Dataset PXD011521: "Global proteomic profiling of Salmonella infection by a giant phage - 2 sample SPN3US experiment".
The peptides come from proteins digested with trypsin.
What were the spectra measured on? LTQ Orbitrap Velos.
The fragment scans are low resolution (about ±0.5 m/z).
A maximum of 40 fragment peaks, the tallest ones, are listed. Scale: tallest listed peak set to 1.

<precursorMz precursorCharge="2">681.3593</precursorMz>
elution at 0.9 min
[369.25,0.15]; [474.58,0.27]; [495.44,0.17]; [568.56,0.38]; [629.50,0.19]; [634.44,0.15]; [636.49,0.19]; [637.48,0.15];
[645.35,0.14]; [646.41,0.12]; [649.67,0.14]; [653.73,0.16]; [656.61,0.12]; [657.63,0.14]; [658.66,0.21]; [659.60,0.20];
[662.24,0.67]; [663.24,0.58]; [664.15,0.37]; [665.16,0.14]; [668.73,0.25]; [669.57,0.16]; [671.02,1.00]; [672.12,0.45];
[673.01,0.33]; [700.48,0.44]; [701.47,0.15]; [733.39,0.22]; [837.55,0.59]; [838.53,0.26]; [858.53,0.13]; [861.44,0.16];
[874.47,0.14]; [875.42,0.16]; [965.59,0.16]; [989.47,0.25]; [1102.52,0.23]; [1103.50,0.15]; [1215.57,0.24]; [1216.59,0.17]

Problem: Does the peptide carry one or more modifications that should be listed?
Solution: Yes - cyclisation to pyroglutamate on the N-terminus.

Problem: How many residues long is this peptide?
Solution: It contains 12 residues.

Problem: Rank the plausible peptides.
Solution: [Gln->pyro-Glu]-QDAVQHAQQLLK
Estimated confidence: confident

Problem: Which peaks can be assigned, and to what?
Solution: a4 (369.25) | b9^2 (495.44) | y10^2 (568.56) | y5 (629.50) | b6-17 (645.35) | b6 (662.24) | y6 (700.48) | y6 isotope (701.47) | b7 (733.39) | y7 (837.55) | y7 isotope (838.53) | b8 (861.44) | y8 (965.59) | b9 (989.47) | b10 (1102.52) | b10 isotope (1103.50) | b11 (1215.57) | b11 isotope (1216.59)

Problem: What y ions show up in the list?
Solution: y5, y6, y7, y8 and y10.

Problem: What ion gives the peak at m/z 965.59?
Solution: The ion observed at m/z 965.59 is y8. It represents the last 8 residues (QHAQQLLK), charge 1+.

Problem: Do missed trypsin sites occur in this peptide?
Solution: Count: 0.

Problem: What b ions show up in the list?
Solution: b6, b7, b8, b9, b10 and b11.